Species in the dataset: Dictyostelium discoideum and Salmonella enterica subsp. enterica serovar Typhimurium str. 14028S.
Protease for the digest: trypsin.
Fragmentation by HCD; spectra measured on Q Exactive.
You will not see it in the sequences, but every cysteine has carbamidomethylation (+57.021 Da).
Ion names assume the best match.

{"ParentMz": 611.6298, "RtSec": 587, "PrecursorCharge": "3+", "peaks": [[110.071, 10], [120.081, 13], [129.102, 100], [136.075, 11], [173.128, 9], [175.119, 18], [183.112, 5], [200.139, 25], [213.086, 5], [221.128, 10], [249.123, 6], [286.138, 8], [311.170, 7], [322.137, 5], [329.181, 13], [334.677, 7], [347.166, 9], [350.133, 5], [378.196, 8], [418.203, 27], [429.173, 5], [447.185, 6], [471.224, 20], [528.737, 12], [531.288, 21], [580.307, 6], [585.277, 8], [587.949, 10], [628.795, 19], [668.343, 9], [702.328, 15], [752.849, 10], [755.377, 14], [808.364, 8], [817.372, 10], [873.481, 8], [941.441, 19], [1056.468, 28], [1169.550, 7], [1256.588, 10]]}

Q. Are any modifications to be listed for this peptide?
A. The answer is no.

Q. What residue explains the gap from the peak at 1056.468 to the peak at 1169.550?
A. The match is leucine or isoleucine (L/I): gap 113.082, residue mass 113.084.

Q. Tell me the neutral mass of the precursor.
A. Mass (neutral) 1831.868 Da, computed as (m/z − 1.00728) × 3.

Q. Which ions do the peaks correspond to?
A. y1 +R at 175.119, y3 +GD at 347.166, y4 +A at 418.203, y5 +L at 531.288, y6 +H at 668.343, y6++ at 334.677, y7 +S at 755.377, y7++ at 378.196, y9 +GE at 941.441, y9++ at 471.224, y10 +D at 1056.468, y10++ at 528.737, y11 +I at 1169.550, y11++ at 585.277, y12 +S at 1256.588, y12++ at 628.795, y13++ +F at 702.328, y14++ +T at 752.849, y15++ +E at 817.372, y16+++ +K at 587.949, b2 +AK at 200.139, b3 +E at 329.181, y15-H2O++ at 808.364, b2-NH3 at 183.112, b3-H2O at 311.170, int TF-CO at 221.128, int TF at 249.123, int IDG at 286.138, imm. H at 110.071, imm. F at 120.081

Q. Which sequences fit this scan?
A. AKETFSIDGESHLAGDR, 99%